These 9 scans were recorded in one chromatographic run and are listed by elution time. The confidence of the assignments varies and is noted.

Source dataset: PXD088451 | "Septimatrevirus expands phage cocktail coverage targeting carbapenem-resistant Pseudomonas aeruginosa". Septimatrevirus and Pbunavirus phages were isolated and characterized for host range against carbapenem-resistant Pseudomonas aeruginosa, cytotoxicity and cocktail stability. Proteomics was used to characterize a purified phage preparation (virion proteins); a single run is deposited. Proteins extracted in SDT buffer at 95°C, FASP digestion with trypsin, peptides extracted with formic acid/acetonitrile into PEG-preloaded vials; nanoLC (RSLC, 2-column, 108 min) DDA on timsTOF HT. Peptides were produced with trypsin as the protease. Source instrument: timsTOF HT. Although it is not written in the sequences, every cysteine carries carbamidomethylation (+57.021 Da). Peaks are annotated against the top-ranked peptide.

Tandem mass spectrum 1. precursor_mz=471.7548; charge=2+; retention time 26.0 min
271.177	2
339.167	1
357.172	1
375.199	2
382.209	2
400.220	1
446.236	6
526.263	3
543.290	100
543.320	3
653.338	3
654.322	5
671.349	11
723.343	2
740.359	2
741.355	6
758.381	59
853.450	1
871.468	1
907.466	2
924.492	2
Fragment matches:
543.290 → y5
758.381 → y7
671.349 → y6
741.355 → y7-NH3
446.236 → y4
654.322 → y6-NH3
653.338 → y6-H2O
526.263 → y5-NH3
382.209 → b4-H2O
375.199 → y3
871.468 → y8
853.450 → y8-H2O
400.220 → b4
Putative peptide: ALSQPAAER
Certainty: low
Other contenders: AISQPAAER - low
Neutral mass: 941.495 Da

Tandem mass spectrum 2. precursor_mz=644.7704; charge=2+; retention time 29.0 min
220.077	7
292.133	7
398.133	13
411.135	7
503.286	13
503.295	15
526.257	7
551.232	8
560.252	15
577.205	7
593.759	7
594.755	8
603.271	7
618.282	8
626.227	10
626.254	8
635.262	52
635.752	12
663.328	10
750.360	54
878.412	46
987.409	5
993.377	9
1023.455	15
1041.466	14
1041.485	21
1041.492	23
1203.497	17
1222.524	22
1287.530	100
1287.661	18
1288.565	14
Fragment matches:
750.360 → y7
878.412 → y8
1041.485 → y9
503.295 → y5
663.328 → y6
626.227 → b5
411.135 → b3
220.077 → a2
Putative peptide: SCYQSCGGTIR
Certainty: fairly high
Modifications: only the fixed ones | Precursor mass error: -5.7 ppm | Bond coverage: 5 of 10 | Neutral mass: 1287.526 Da

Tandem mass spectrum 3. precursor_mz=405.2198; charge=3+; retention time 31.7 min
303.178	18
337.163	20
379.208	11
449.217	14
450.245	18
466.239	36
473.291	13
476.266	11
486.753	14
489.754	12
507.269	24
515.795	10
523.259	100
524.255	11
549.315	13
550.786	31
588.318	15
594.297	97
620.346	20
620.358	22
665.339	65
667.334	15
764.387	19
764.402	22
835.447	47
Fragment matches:
523.259 → y4
594.297 → y5
665.339 → y6
835.447 → y8
466.239 → y3
550.786 → y11^2
764.402 → y7
337.163 → internal GAHA
620.346 → b7
450.245 → b5
303.178 → y2
486.753 → y9^2
449.217 → y3-NH3
549.315 → b6
379.208 → b4
Putative peptide: LGAHAVAAGYQR
Certainty: high
Modifications: none | Precursor mass error: +1.0 ppm | Bond coverage: 9 of 11 | Neutral mass: 1212.638 Da

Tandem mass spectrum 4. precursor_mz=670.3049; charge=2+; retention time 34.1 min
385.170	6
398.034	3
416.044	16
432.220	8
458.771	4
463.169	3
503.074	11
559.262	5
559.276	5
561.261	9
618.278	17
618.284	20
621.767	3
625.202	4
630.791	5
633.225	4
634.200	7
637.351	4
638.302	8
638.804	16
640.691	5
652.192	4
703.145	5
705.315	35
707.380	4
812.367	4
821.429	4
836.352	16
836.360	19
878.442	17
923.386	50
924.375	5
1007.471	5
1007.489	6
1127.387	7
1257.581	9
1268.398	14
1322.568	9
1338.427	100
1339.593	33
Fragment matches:
878.442 → y9
1007.489 → y10
559.262 → y11-H2O^2
707.380 → y7
821.429 → y8
633.225 → b6
Putative peptide: GM(ox)QEGNAAMSISK
Certainty: fairly high
Modifications: oxidation on M2 | Precursor mass error: +3.3 ppm | Bond coverage: 4 of 12 | Neutral mass: 1338.595 Da

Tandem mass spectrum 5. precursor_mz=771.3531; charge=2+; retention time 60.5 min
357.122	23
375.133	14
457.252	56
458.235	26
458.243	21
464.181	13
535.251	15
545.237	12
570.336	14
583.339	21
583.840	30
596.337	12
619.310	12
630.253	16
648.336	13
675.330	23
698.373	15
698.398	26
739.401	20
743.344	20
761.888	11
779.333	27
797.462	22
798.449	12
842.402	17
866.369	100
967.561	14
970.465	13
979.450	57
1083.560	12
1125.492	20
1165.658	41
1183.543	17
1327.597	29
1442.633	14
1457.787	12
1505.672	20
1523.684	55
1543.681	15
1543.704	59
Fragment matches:
866.369 → y7
979.450 → y8
1327.597 → y12
779.333 → y6
1183.543 → y10
1442.633 → y13
545.237 → b6-H2O
619.310 → y5
Putative peptide: VDGSGFLSCSELDR
Certainty: high
Modifications: only the fixed ones | Precursor mass error: +5.8 ppm | Bond coverage: 7 of 13 | Neutral mass: 1540.692 Da

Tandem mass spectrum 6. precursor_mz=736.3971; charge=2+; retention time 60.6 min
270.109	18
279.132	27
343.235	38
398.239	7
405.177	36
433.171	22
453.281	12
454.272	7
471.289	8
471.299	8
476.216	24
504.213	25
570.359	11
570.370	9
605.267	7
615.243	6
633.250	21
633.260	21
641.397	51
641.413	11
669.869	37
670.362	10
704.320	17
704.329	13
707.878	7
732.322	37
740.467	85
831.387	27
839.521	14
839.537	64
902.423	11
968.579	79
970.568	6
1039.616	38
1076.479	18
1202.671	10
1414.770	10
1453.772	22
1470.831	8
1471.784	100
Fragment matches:
1471.784 → prec
740.467 → y7
968.579 → y9
839.537 → y8
641.397 → y6
1039.616 → y10
343.235 → y3
732.322 → b7
405.177 → a4
831.387 → b8
504.213 → b5
476.216 → a5
433.171 → b4
633.250 → b6
270.109 → b3
704.329 → a7
453.281 → y4-H2O
902.423 → b9
570.359 → y5
1414.770 → y13
1202.671 → y11
471.289 → y4
707.878 → y13^2
454.272 → y4-NH3
398.239 → internal VAVQ
615.243 → b6-H2O
Putative peptide: GPDYAEVVAVQPVK
Certainty: high
Modifications: none | Precursor mass error: +5.3 ppm | Bond coverage: 10 of 13 | Neutral mass: 1470.780 Da

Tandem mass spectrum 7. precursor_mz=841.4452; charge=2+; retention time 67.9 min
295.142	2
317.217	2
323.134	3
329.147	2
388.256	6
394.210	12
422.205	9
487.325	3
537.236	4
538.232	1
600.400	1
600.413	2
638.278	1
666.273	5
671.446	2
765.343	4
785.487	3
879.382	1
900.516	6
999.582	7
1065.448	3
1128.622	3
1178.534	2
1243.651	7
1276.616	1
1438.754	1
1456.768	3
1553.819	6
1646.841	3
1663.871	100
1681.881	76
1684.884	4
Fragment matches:
1681.881 → prec
422.205 → b5-NH3
1243.651 → y12
999.582 → y10
900.516 → y9
388.256 → y4
1553.819 → y16
666.273 → b7-NH3
765.343 → b8-NH3
537.236 → b6-NH3
785.487 → y8
1065.448 → b11-NH3
487.325 → y5
1128.622 → y11
323.134 → b4-NH3
1456.768 → y15
600.413 → y6
317.217 → y3
329.147 → internal VDN
671.446 → y7
1178.534 → b12-NH3
1438.754 → y15-H2O
1276.616 → b13-H2O
879.382 → b9-H2O
Putative peptide: QPGGVDEVDNALVAGIK
Certainty: high
Modifications: none | Precursor mass error: +4.5 ppm | Bond coverage: 12 of 16 | Neutral mass: 1680.876 Da

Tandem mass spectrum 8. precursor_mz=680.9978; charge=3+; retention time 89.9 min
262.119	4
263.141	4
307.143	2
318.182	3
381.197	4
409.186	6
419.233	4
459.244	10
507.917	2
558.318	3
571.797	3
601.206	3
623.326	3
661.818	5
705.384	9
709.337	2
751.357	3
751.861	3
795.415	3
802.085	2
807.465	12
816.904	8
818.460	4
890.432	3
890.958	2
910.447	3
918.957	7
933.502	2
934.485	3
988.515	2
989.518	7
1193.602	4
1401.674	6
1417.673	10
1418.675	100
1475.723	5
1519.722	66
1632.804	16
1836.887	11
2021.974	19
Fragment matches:
1418.675 → y12
1519.722 → y13
1632.804 → y14
1836.887 → y16
459.244 → y3
705.384 → y5
816.904 → y14^2
918.957 → y16^2
409.186 → b4
262.119 → b3
318.182 → internal GFI
910.447 → y16-NH3^2
623.326 → b6
751.861 → y13-NH3^2
558.318 → y4
890.432 → y15^2
751.357 → y13-H2O^2
Putative peptide: GFGFITPESGEDVFVHFR
Certainty: fairly high
Modifications: none | Precursor mass error: -1.3 ppm | Bond coverage: 8 of 17 | Neutral mass: 2039.972 Da

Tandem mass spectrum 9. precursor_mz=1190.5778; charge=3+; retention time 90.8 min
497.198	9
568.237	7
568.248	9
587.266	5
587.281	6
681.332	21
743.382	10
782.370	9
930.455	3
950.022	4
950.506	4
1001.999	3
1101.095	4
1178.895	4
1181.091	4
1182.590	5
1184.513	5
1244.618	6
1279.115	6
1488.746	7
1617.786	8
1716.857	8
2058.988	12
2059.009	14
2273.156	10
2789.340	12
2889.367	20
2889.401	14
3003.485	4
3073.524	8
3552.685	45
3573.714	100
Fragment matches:
681.332 → b6
2889.401 → y26
2059.009 → y18
2273.156 → y20
743.382 → y6
497.198 → b4
782.370 → b7
1716.857 → y14
1617.786 → y13
3073.524 → y28
568.237 → b5
1488.746 → y12
587.281 → y5
1244.618 → y22^2
Putative peptide: ADYFALTDNAQSTLGGDLVEQDEFLLRPGEER
Certainty: fairly high
Modifications: none | Precursor mass error: +4.4 ppm | Bond coverage: 12 of 31 | Neutral mass: 3568.712 Da